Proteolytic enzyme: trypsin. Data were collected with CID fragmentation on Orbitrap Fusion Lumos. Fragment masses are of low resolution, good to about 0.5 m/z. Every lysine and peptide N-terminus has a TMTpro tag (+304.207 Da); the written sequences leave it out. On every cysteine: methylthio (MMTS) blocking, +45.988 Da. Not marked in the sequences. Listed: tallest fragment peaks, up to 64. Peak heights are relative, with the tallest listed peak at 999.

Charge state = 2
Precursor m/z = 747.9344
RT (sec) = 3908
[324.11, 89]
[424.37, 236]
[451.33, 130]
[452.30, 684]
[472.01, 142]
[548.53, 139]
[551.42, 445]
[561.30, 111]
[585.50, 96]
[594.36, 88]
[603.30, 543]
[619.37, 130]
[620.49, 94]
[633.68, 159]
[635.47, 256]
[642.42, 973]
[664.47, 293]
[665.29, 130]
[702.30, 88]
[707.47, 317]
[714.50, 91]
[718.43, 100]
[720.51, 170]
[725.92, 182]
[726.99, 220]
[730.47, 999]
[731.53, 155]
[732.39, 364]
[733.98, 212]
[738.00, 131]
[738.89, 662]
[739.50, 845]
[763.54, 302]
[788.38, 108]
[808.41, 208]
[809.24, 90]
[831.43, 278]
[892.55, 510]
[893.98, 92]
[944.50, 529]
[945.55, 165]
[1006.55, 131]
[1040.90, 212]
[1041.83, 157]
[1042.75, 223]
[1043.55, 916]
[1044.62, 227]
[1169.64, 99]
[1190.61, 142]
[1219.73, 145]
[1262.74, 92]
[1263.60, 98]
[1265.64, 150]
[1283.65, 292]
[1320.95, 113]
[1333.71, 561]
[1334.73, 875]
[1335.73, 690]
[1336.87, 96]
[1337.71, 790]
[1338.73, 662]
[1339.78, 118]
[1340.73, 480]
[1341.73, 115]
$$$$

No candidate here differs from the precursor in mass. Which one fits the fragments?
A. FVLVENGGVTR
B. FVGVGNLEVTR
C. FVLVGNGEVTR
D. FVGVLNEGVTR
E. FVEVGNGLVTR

Option A: FVLVENGGVTR.

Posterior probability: 0.99
Fragment assignments:
603.30 → y6
732.39 → y7
831.43 → y8
944.50 → y9
1043.55 → y10
452.30 → b1
551.42 → b2
664.47 → b3
763.54 → b4
892.55 → b5
1006.55 → b6
1219.73 → b9
424.37 → a1
738.89 → parent-H2O++
665.29 → b3 13C
945.55 → y9 13C
1044.62 → y10 13C